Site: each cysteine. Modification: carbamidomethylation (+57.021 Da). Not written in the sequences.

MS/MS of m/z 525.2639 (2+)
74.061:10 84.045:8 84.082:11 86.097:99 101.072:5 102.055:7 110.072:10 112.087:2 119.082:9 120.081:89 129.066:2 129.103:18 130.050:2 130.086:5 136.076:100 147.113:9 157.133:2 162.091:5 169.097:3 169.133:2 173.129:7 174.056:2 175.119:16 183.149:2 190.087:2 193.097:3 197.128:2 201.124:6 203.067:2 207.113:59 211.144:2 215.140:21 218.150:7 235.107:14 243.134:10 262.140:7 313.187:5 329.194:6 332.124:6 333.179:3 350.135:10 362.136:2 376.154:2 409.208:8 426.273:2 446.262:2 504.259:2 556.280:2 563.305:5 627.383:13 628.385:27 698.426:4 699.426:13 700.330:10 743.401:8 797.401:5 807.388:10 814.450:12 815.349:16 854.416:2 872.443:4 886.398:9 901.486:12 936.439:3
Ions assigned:
y1 +K	147.113
y2 +A	218.150
y3 +D	333.179
y4 +L	446.262
y7 +DVM[Oxidation]	807.388
y8 +E	936.439
b2 +IE	243.134
y1-H2O	129.103
y1-NH3	130.086
y2-NH3	201.124
y8-CH4SO	872.443
a2	215.140
int(DVM[Oxidation])	362.136
int(M[Oxidation]LD)	376.154
immonium E-H2O	84.045
immonium K-NH3	84.082
immonium L/I	86.097
immonium E	102.055
Putative peptide: IEDVM[Oxidation]LDAK
Probability correct: 0.99
Chemical formula: C44H76N10O17S; Intensity explained: 30%; From protein: Citrate synthase (Pden_1347, A1B1Q7); Position in protein: 302-310; Taxon: Paracoccus denitrificans; Neutral mass: 1048.513 Da; Residues the ladder does not order: D3-M5
Another precursor seems to contribute: YADGSFFDK [z=2] - b2 235.107, y2 262.140, b3 350.135, y3 409.208, y4 556.280, y6 700.330, y8 886.398

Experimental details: Organism: Paracoccus denitrificans PD1222. Sample conditions: strain: PD1222; material: cells; time: mid-exponential phase; extract: SDS lysate, tryptic peptides (SP3). The digestion used trypsin. Which instrument? Q Exactive.